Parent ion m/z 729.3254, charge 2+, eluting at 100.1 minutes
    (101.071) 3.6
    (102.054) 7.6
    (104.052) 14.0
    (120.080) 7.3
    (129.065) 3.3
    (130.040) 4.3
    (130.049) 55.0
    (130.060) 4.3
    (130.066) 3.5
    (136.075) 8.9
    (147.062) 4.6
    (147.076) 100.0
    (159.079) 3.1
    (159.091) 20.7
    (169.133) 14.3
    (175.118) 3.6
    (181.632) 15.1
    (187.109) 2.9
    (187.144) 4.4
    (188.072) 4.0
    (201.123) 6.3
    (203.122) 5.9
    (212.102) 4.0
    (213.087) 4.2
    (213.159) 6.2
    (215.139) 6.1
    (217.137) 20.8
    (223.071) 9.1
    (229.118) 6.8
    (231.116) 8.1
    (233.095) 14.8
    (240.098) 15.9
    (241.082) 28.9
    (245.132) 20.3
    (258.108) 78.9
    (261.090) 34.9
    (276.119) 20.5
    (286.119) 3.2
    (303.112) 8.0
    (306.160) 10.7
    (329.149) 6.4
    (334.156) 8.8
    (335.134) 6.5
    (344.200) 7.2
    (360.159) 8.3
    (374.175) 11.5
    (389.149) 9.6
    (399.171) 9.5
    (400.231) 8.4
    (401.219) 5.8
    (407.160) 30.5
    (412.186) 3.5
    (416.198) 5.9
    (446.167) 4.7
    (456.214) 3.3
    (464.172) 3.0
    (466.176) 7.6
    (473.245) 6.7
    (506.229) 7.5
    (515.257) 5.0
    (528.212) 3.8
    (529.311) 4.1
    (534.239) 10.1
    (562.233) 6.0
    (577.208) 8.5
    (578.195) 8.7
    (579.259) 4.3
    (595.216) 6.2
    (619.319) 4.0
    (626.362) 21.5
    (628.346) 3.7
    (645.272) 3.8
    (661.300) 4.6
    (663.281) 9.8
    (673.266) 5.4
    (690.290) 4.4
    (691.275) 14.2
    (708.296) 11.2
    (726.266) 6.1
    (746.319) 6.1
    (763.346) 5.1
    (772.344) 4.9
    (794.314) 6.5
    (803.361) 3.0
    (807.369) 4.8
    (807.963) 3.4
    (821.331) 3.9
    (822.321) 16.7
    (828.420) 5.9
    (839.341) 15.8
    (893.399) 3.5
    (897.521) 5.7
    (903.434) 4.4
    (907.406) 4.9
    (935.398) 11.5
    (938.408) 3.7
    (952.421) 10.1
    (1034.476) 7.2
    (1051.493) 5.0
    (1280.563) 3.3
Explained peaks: 147.076 = y1+, 276.119 = y2+, 407.160 = y3+, 506.229 = y4+, 619.319 = y5+, 245.132 = b2+, 374.175 = b3+, 708.296 = b6+, 839.341 = b7+, 952.421 = b8+, 1051.493 = b9+, 129.065 = y1-H2O+, 130.049 = y1-NH3+, 258.108 = y2-H2O+, 389.149 = y3-H2O+, 690.290 = b6-H2O+, 691.275 = b6-NH3+, 821.331 = b7-H2O+, 822.321 = b7-NH3+, 935.398 = b8-NH3+, 1034.476 = b9-NH3+, 217.137 = a2+, 203.122 = VM-CO internal, 213.159 = LV internal, 231.116 = VM internal, 233.095 = ME-CO internal, 261.090 = ME internal, 303.112 = GNM internal, 335.134 = YGN internal, 344.200 = MLV internal, 360.159 = VME internal, 416.198 = GNML internal, 466.176 = YGNM internal, 473.245 = LVME internal, 101.071 = Imm-Q, 102.054 = Imm-E, 104.052 = Imm-M, 136.075 = Imm-Y
Likeliest peptide: LMEYGNMLVMEQ (99%)
Formula: C62H100N14O20S3
Precursor mass error: -2.6 ppm
Explained intensity: 60%
Precursor neutral mass: 1456.636 Da
Cleavage: one end was not made by the enzyme
Stretches of unproven order: L1-M2, Y4-N6

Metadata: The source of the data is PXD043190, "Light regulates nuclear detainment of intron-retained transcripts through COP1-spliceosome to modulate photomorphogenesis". The sample is from Arabidopsis thaliana. Conditions of this sample: genotype: DCS2 overexpression (YFP tag); treatment: immunoprecipitation bait DCS2 (YFP tag). Proteolysis was carried out with trypsin. MS2 spectra: HCD, acquired on Orbitrap Fusion.